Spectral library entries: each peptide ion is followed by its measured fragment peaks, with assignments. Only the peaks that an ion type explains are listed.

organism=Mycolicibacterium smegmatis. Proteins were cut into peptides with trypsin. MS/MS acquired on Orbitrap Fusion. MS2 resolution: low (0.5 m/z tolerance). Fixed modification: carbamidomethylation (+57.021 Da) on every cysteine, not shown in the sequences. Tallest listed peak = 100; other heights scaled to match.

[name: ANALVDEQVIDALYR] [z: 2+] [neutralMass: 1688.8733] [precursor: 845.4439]
1. [169.1,21] <b2-NH3>
2. [175.2,22] <y1>
3. [186.1,76] <b2>
4. [257.1,100] <b3>
5. [370.2,26] <b4>
6. [522.3,40] <y4>
7. [750.5,31] <y6>
8. [1106.5,20] <y9>
9. [1221.6,65] <y10>
10. [1222.7,20] <y10 iso1>
11. [1320.7,34] <y11>
Reliability: firm, 99%

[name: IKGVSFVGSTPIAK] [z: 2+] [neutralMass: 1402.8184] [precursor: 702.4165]
1. [129.1,100] <y1-H2O>
2. [147.1,19] <y1>
3. [218.1,16] <y2>
4. [242.2,23] <b2>
5. [299.2,12] <b3>
6. [313.2,20] <y3-H2O>
7. [428.3,37] <y4>
8. [429.2,10] <y4 iso1>
9. [529.3,11] <y5>
10. [629.4,32] <b13^2>
11. [646.0,22] <y13^2>
12. [673.4,26] <y7>
13. [919.5,23] <y9>
14. [1006.6,25] <y10>
15. [1088.6,20] <y11-NH3>
16. [1162.7,26] <y12>
17. [1163.6,12] <y12 iso1>
Reliability: firm, 99%

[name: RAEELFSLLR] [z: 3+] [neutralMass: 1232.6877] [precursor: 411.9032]
1. [120.2,40] <Imm-F>
2. [157.0,7] <y1-H2O>
3. [175.1,38] <y1>
4. [201.1,12] <y3^2>
5. [228.2,10] <b2>
6. [271.2,21] <y2-NH3>
7. [288.2,19] <y2>
8. [329.2,6] <a3>
9. [357.1,30] <b3>
10. [384.2,5] <y3-NH3>
11. [401.2,14] <y3>
12. [458.3,34] <a4>
13. [469.2,7] <b4-NH3>
14. [486.3,100] <b4>
15. [487.3,23] <b4 iso1>
16. [488.3,66] <y4>
17. [489.3,17] <y4 iso1>
18. [599.3,37] <b5>
19. [600.2,13] <b5 iso1>
20. [635.5,29] <y5>
21. [636.5,13] <y5 iso1>
Reliability: firm, 99%